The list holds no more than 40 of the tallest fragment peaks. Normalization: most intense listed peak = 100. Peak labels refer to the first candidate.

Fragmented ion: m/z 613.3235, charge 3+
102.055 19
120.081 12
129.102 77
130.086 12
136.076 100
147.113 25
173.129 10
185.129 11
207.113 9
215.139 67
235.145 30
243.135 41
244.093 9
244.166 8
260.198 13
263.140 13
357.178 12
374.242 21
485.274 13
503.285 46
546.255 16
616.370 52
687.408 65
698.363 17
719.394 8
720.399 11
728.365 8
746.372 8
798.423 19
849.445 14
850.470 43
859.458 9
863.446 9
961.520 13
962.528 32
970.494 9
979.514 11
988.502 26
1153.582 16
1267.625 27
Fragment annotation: nothing assigned
Sequence: no confident match

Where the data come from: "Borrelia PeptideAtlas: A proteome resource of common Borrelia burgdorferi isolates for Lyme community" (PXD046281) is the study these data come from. The sample was sourced from Borreliella burgdorferi. The sample: run type: fraction series; strain: B31-5A4; extract: total proteome, high pH reversed-phase fractionation; fraction: fraction 13.